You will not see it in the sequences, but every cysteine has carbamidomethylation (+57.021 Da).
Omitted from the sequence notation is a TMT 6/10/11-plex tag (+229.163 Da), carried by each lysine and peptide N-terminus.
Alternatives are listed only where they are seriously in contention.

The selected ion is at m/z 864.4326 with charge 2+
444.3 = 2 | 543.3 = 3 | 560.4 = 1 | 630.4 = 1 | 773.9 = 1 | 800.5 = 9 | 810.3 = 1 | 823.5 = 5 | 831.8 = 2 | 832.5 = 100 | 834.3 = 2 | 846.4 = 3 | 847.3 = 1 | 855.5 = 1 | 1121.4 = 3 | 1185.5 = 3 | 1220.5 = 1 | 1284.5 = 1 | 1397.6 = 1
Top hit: TLVSGM[+15.9949]ASSACAATR
Estimated confidence: 90%
Other candidates: n/a
Modified residues: oxidation on M6
Chemical formula: C66[13C]4H123N20[15N]O25S2
Explained intensity: 11%
Bonds covered: 5 of 14
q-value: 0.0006
Protein match: Perilipin-4 (Plin4, O88492)
Species: Mus musculus
Assigned peaks: 444.3 -> b2; 543.3 -> b3; 630.4 -> b4; 823.5 -> y8; 834.3 -> b6; 1185.5 -> y12

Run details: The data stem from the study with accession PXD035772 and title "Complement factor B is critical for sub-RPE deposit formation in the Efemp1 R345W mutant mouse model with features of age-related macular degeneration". The specimen is from Mus musculus. Enzyme: trypsin. Spectra from Orbitrap Fusion Lumos, fragmentation method CID. Fragment m/z values are accurate only to about 0.5.